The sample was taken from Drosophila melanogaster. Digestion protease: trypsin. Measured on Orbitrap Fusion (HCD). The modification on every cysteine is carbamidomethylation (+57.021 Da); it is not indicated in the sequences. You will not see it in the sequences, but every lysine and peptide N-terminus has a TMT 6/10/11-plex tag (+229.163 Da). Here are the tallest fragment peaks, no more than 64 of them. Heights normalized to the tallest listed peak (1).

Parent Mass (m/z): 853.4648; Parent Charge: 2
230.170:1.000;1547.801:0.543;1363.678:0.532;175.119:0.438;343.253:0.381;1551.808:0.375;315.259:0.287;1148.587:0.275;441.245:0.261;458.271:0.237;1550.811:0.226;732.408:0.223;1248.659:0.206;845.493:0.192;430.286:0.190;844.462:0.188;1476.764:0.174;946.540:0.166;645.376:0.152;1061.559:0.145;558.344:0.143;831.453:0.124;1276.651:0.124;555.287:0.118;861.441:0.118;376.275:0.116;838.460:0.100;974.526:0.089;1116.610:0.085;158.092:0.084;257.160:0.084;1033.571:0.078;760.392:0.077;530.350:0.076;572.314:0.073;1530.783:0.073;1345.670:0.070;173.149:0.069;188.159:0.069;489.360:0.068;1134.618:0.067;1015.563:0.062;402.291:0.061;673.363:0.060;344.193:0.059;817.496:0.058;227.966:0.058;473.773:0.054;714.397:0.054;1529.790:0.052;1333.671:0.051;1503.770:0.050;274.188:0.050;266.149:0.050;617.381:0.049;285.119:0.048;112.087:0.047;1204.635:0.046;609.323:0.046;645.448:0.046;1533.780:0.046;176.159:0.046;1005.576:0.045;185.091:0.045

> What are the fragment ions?
* 175.119 = y1 +R
* 274.188 = y2 +V
* 458.271 = y4 +PS
* 572.314 = y5 +N
* 673.363 = y6 +T
* 760.392 = y7 +S
* 861.441 = y8 +T
* 974.526 = y9 +L
* 1061.559 = y10 +S
* 1148.587 = y11 +S
* 1276.651 = y12 +Q
* 1363.678 = y13 +S
* 343.253 = b1 +L
* 430.286 = b2 +S
* 558.344 = b3 +Q
* 645.376 = b4 +S
* 732.408 = b5 +S
* 845.493 = b6 +L
* 946.540 = b7 +T
* 1033.571 = b8 +S
* 1134.618 = b9 +T
* 1248.659 = b10 +N
* 158.092 = y1-17
* 257.160 = y2-17
* 344.193 = y3-17
* 441.245 = y4-17
* 555.287 = y5-17
* 1345.670 = y13-18
* 714.397 = b5-18
* 1015.563 = b8-18
* 1116.610 = b9-18
* 315.259 = a1
* 402.291 = a2
* 530.350 = a3
* 617.381 = a4
* 817.496 = a6
* 1005.576 = a8
* 844.462 = p-18^2+
* 185.091 = int PS
* 112.087 = immonium R-17
* 230.170 = intact tag

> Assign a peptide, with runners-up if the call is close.
- LSQSSLTSTNPSVR 0.99